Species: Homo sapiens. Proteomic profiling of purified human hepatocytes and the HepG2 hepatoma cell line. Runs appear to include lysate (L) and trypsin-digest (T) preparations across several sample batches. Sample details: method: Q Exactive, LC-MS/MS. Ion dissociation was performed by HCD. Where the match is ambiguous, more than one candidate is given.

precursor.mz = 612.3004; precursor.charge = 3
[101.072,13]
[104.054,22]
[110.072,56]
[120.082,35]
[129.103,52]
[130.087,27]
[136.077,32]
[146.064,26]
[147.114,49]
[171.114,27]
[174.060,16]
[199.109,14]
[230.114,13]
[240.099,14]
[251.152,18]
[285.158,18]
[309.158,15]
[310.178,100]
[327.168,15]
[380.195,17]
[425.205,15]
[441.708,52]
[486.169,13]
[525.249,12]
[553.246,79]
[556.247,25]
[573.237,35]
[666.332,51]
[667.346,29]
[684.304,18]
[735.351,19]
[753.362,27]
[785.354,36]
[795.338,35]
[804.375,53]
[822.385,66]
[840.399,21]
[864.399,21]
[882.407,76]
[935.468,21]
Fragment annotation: 147.114 (y1), 310.178 (y2), 425.205 (y3), 556.247 (y4), 684.304 (y5), 785.354 (y6), 882.407 (y7), 441.708 (y7++), 174.060 (b1), 553.246 (b4), 666.332 (b5), 753.362 (b6), 840.399 (b7), 129.103 (y1-H2O), 130.087 (y1-NH3), 864.399 (y7-H2O), 735.351 (b6-H2O), 822.385 (b7-H2O), 935.468 (b8-H2O), 146.064 (a1), 525.249 (a4), 171.114 (internal-PT-CO), 199.109 (internal-PT), 230.114 (internal-TQ), 251.152 (internal-HL), 309.158 (internal-PTQ-H2O), 327.168 (internal-PTQ), 380.195 (internal-LEH), 573.237 (internal-PTQMD), 101.072 (Imm-Q), 104.054 (Imm-M), 110.072 (Imm-H), 136.077 (Imm-Y)
Best candidate: [Acetyl]-MLEHLSSLPTQMDYK (prob. 0.99)
Mods: acetylation on the N-terminus | Precursor mass error: +8.3 ppm | Matched intensity: 85% | Protein's organism: Homo sapiens | Observed mass: 1833.879 Da